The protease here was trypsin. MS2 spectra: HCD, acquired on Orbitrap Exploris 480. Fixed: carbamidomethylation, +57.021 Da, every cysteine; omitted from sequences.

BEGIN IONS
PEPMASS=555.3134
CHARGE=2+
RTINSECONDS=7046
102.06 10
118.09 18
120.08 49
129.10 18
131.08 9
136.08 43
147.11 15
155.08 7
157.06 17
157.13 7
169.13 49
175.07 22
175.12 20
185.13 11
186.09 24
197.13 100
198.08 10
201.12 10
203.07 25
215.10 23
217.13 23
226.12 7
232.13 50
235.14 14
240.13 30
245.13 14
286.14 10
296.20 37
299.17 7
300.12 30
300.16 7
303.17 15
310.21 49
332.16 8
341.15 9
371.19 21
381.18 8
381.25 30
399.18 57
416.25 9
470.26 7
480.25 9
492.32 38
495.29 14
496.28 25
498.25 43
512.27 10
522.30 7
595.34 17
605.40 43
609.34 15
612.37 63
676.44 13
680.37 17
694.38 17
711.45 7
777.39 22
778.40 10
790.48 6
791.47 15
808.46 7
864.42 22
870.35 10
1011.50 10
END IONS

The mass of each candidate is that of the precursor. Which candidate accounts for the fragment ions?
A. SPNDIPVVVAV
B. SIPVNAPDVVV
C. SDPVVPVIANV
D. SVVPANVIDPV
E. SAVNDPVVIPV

C - SDPVVPVIANV. b and y ions matched: 1 for A, 2 for B, 11 for C, 1 for D and 1 for E.

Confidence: 0.99
What each peak is:
y1 118.09
a2 175.07
b2 203.07
y2-17 215.10
y2 232.13
y3-17 286.14
int PVV 296.20
int IAN 299.17
b3 300.12
y3 303.17
int PVI 310.21
int PVIA 381.25
b4 399.18
y4 416.25
a5 470.26
b5-18 480.25
int PVVPV 492.32
int PVIAN 495.29
b5 498.25
y6-17 595.34
int PVVPVI 605.40
y6 612.37
b7 694.38
y7 711.45